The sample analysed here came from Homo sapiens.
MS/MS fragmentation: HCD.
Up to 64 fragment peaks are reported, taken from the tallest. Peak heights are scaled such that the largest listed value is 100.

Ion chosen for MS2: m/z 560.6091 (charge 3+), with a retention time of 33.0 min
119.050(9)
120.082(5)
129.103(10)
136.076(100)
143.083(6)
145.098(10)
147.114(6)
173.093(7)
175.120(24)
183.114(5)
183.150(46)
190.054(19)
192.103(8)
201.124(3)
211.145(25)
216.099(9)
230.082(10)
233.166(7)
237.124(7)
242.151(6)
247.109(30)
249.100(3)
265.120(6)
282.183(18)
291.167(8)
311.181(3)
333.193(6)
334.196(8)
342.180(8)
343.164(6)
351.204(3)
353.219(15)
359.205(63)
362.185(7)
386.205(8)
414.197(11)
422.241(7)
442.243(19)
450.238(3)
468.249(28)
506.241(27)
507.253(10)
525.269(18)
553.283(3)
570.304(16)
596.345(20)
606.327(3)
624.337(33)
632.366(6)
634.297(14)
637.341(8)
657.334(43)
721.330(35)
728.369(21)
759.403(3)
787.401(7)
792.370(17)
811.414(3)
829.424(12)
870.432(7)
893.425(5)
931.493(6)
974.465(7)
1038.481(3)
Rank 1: PLAADGVYTASQM[Oxidation]PSR
Estimated probability: 99%
Close rivals: n/a
Modified residues: oxidation on M13; Chemical formula: C71H114N20O25S; Calculated monoisotopic mass: 1678.7985 Da; Cleavages seen: 13 of 15; Source protein: Cyclic AMP-responsive element-binding protein 3-like protein 1 (CREB3L1, Q96BA8); Position in protein: 408-423; Precursor neutral mass: 1678.805 Da; Order taken from the database: P1-L2, P14-S15
Peak identities: 175.120 = y1, 359.205 = y3, 506.241 = y4, 634.297 = y5, 721.330 = y6, 792.370 = y7, 893.425 = y8, 211.145 = b2, 282.183 = b3, 353.219 = b4, 468.249 = b5, 525.269 = b6, 624.337 = b7, 787.401 = b8, 342.180 = y3-NH3, 442.243 = y4-CH4SO, 570.304 = y5-CH4SO, 657.334 = y6-CH4SO, 728.369 = y7-CH4SO, 829.424 = y8-CH4SO, 1038.481 = y9-H2O, 450.238 = b5-H2O, 507.253 = b6-H2O, 606.327 = b7-H2O, 870.432 = b9-H2O, 183.150 = a2, 596.345 = a7, 759.403 = a8, 143.083 = internal-AA, 145.098 = internal-TA-CO, 173.093 = internal-TA, 216.099 = internal-SQ, 237.124 = internal-YT-CO, 247.109 = internal-YT-H2O, 265.120 = internal-YT, 343.164 = internal-ADGV, 136.076 = imm(Y)